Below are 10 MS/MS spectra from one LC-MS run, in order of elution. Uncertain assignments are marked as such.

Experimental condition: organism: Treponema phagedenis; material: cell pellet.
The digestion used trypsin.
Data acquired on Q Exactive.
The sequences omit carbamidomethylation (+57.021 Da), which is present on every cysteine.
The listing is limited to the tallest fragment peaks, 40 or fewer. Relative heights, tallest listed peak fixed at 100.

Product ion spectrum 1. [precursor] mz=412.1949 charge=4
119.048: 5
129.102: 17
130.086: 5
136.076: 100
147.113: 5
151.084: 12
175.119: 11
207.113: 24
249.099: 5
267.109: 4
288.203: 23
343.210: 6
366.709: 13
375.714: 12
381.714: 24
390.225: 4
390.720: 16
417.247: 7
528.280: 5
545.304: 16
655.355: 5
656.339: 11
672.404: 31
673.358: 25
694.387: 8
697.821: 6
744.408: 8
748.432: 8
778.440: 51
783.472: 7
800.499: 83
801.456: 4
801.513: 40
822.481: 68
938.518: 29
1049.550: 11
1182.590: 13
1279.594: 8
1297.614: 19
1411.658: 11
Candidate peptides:
- AYNDDEHKQQELR (confident)
Elemental formula: C68H104N22O26
Monoisotopic mass: 1644.7492 Da
Explained intensity: 44%
Cleavages seen: 10 of 12
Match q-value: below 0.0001
Identified fragments:
- 136.076: Y immonium
- 175.119: y(1)
- 207.113: a(2)
- 249.099: int(EH-H2O)
- 267.109: int(EH)
- 288.203: y(2)
- 417.247: y(3)
- 528.280: y(4)-NH3
- 545.304: y(4)
- 655.355: y(5)-H2O
- 656.339: y(5)-NH3
- 673.358: y(5)
- 697.821: y(11)-NH3²⁺
- 801.456: y(6)
- 938.518: y(7)
- 1049.550: y(8)-H2O
- 1182.590: y(9)
- 1279.594: y(10)-H2O
- 1297.614: y(10)
- 1411.658: y(11)

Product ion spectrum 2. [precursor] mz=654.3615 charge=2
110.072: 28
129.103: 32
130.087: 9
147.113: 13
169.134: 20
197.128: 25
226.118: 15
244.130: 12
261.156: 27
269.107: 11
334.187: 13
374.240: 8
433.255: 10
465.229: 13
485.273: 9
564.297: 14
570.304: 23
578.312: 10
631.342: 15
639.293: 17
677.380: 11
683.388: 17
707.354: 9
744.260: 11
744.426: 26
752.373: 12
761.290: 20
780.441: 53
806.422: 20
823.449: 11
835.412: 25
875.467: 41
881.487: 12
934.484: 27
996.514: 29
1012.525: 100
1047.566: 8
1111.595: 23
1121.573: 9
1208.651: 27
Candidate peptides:
- VPVHMIEQINK (confident)
Elemental formula: C58H98N16O16S
Monoisotopic mass: 1306.7067 Da
Explained intensity: 69%
Cleavages seen: 10 of 10
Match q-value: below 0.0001
Identified fragments:
- 110.072: H immonium
- 129.103: y(1)-H2O
- 130.087: y(1)-NH3
- 147.113: y(1)
- 169.134: a(2)
- 197.128: b(2)
- 244.130: y(2)-NH3
- 261.156: y(2)
- 269.107: int(HM)
- 334.187: int(PVH)
- 374.240: y(3)
- 433.255: b(4)
- 465.229: int(PVHM)
- 485.273: y(4)-NH3
- 564.297: b(5)
- 578.312: int(PVHMI)
- 631.342: y(5)
- 677.380: b(6)
- 707.354: int(PVHMIE)
- 744.426: y(6)
- 806.422: b(7)
- 875.467: y(7)
- 934.484: b(8)
- 1012.525: y(8)
- 1047.566: b(9)
- 1111.595: y(9)
- 1208.651: y(10)

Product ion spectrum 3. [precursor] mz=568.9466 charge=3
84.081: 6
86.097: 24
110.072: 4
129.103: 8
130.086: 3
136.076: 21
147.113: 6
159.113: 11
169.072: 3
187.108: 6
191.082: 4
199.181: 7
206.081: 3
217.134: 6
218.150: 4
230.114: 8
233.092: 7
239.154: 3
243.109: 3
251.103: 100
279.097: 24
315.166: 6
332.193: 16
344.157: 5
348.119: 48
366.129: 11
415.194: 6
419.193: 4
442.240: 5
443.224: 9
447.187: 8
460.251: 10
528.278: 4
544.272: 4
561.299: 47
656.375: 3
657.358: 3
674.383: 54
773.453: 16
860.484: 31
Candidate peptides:
- LLPFEDGKDENHYK (tentative)
Identified fragments:
- 84.081: K-NH3 immonium
- 86.097: L/I immonium
- 110.072: H immonium
- 129.103: y(1)-H2O
- 130.086: y(1)-NH3
- 136.076: Y immonium
- 147.113: y(1)
- 199.181: a(2)
- 442.240: b(8)-NH3²⁺
Likely also present: DYSVITQNAK (2+, m/z 569.79): y(2) 218.150, b(2) 279.097, y(3) 332.193, b(3) 366.129, y(4) 460.251, y(5) 561.299, y(6) 674.383, y(7) 773.453, y(8) 860.484

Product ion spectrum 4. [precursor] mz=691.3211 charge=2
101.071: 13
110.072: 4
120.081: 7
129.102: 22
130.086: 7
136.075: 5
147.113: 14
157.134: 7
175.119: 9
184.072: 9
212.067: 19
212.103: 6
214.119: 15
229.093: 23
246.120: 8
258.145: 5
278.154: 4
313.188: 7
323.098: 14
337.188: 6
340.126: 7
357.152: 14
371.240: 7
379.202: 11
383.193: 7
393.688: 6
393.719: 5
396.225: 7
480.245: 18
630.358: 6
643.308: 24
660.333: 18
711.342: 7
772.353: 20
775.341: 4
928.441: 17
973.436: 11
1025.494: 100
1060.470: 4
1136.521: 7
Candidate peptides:
- NNQPGVEYGFEK (confident)
Elemental formula: C61H88N16O21
Monoisotopic mass: 1380.6310 Da
Explained intensity: 65%
Cleavages seen: 7 of 11
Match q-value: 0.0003
Identified fragments:
- 101.071: Q immonium
- 120.081: F immonium
- 129.102: y(1)-H2O
- 130.086: y(1)-NH3
- 136.075: Y immonium
- 147.113: y(1)
- 212.067: b(2)-NH3
- 229.093: b(2)
- 258.145: y(2)-H2O
- 340.126: b(3)-NH3
- 357.152: b(3)
- 383.193: int(PGVE)
- 480.245: y(4)
- 643.308: y(5)
- 772.353: y(6)
- 928.441: y(8)
- 1025.494: y(9)
- 1136.521: y(10)-NH3

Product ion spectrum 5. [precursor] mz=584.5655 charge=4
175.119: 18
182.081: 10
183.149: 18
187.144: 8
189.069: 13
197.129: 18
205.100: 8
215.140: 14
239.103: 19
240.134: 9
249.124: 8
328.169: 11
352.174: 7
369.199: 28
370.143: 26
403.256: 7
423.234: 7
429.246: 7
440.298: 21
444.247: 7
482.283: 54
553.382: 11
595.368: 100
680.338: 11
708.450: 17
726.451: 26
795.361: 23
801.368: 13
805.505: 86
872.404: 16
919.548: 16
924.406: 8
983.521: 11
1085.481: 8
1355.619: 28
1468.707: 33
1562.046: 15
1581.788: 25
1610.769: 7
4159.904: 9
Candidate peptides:
- KDGKPIDEFEEKNPLLLHGR (fairly confident)
Elemental formula: C104H167N29O32
Monoisotopic mass: 2334.2332 Da
Explained intensity: 45%
Cleavages seen: 8 of 19
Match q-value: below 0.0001
Identified fragments:
- 175.119: y(1)
- 352.174: y(3)-NH3
- 369.199: y(3)
- 403.256: y(7)²⁺
- 429.246: b(4)
- 482.283: y(4)
- 595.368: y(5)
- 708.450: y(6)
- 805.505: y(7)
- 919.548: y(8)
- 1610.769: b(14)-NH3
Likely also present: RGIIISSTEDEQFTR (3+, m/z 584.64): y(3) 423.234, b(4) 440.298, b(5) 553.382, y(5) 680.338, y(6) 795.361, y(7) 924.406

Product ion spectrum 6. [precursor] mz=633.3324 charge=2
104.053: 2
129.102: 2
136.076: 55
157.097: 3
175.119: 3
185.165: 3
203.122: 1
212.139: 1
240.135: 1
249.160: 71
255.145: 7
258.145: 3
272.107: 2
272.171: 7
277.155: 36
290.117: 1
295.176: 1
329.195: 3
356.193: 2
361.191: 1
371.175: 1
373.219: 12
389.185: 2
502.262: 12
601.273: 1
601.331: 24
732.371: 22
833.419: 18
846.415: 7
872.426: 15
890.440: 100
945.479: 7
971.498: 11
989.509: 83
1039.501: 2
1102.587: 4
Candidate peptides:
- YLVGTMVETPR (confident)
Elemental formula: C56H92N14O17S
Monoisotopic mass: 1264.6486 Da
Explained intensity: 95%
Cleavages seen: 10 of 10
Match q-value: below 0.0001
Identified fragments:
- 104.053: M immonium
- 129.102: int(VG-CO)
- 136.076: Y immonium
- 157.097: int(VG)
- 175.119: y(1)
- 240.135: int(VGT-H2O)
- 249.160: a(2)
- 255.145: y(2)-NH3
- 258.145: int(VGT)
- 272.107: int(GTM-H2O)
- 272.171: y(2)
- 277.155: b(2)
- 290.117: int(GTM)
- 356.193: y(3)-NH3
- 373.219: y(3)
- 389.185: int(VGTM)
- 502.262: y(4)
- 601.331: y(5)
- 732.371: y(6)
- 833.419: y(7)
- 872.426: y(8)-H2O
- 890.440: y(8)
- 971.498: y(9)-H2O
- 989.509: y(9)
- 1102.587: y(10)

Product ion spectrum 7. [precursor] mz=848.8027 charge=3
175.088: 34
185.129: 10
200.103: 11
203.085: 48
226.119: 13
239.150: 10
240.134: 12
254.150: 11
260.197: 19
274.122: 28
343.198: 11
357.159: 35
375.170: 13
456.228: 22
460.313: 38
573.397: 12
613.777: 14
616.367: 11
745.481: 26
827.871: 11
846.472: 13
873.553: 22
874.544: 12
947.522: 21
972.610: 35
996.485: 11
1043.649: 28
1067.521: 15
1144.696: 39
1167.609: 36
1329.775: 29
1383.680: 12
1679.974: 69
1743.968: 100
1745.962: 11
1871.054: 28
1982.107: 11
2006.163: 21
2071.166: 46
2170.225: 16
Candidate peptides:
- MAATVAQKPGLM(ox)GQTAVQTAISILK (confident)
Elemental formula: C110H194N30O34S2
Monoisotopic mass: 2543.3815 Da
Explained intensity: 72%
Cleavages seen: 13 of 24
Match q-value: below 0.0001
Identified fragments:
- 175.088: a(2)
- 185.129: int(AI)
- 200.103: int(AQ)
- 203.085: b(2)
- 260.197: y(2)
- 274.122: b(3)
- 343.198: int(AATV)
- 357.159: b(4)-H2O
- 375.170: b(4)
- 456.228: b(5)-H2O
- 460.313: y(4)
- 573.397: y(5)
- 745.481: y(7)
- 972.610: y(9)
- 1043.649: y(10)
- 1144.696: y(11)
- 1329.775: y(13)
- 1383.680: b(14)-NH3
- 1679.974: y(17)-CH4SO
- 1743.968: y(17)
- 1982.107: y(19)-H2O
- 2071.166: y(20)
- 2170.225: y(21)

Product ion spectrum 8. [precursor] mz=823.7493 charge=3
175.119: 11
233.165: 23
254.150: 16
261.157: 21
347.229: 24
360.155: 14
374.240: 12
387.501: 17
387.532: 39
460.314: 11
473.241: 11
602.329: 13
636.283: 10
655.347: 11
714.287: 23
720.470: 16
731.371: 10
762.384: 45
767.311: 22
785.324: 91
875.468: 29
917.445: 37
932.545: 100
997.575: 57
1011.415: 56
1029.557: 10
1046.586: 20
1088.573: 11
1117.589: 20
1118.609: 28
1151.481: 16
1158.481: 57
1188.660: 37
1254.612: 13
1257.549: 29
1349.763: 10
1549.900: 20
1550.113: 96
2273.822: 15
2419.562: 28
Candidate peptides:
- MAFQASSSAESALAANPDFLLSLK (fairly confident)
Elemental formula: C109H173N27O36S
Monoisotopic mass: 2468.2257 Da
Explained intensity: 24%
Cleavages seen: 7 of 23
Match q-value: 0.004
Identified fragments:
- 347.229: y(3)
- 360.155: int(PDF)
- 460.314: y(4)
- 473.241: int(PDFL)
- 636.283: b(6)
- 720.470: y(6)
- 932.545: y(8)
- 1029.557: y(9)-NH3
- 1046.586: y(9)
- 1151.481: b(12)-NH3
- 1188.660: y(11)

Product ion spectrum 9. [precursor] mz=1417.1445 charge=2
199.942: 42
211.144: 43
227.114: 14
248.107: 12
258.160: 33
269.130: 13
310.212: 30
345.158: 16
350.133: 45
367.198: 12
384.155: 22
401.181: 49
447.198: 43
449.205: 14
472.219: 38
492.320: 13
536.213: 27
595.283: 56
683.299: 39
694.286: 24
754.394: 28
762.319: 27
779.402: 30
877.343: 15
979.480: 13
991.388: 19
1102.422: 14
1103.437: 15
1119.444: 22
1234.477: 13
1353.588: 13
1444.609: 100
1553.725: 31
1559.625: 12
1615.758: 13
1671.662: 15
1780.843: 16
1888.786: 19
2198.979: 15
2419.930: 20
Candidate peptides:
- VAYDMGGVMEQVSLENMAEAINNYGK (fairly confident)
Elemental formula: C120H189N31O42S3
Monoisotopic mass: 2832.2769 Da
Explained intensity: 26%
Cleavages seen: 9 of 25
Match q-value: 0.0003
Identified fragments:
- 345.158: int(MGGV)
- 350.133: int(AYD)
- 367.198: y(3)
- 449.205: b(4)
- 595.283: y(5)
- 694.286: b(7)
- 779.402: y(7)
- 979.480: y(9)
- 1353.588: y(12)
- 1553.725: y(14)
- 1780.843: y(16)

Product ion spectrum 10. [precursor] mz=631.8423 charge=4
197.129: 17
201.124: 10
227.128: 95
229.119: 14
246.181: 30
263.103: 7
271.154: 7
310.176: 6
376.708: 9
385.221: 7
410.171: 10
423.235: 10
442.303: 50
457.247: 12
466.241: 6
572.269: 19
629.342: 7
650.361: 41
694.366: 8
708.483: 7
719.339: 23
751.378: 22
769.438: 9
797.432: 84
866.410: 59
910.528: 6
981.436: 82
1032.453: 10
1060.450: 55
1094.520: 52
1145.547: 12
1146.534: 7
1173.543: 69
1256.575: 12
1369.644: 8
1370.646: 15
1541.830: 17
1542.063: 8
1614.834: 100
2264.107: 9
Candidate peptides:
- AIHTLNFILDEMDRNWLPVVK (fairly confident)
Elemental formula: C116H182N30O31S
Monoisotopic mass: 2523.3308 Da
Explained intensity: 35%
Cleavages seen: 8 of 20
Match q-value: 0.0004
Identified fragments:
- 246.181: y(2)
- 423.235: b(4)
- 442.303: y(4)
- 466.241: int(HTLN)
- 629.342: y(10)²⁺
- 650.361: b(6)
- 751.378: y(12)²⁺
- 769.438: a(7)
- 797.432: b(7)
- 1614.834: y(13)
Likely also present: GILDFFDFYK (2+, m/z 632.82): y(2) 310.176, y(3) 457.247, y(4) 572.269, y(5) 719.339, y(6) 866.410, y(7) 981.436, y(8) 1094.520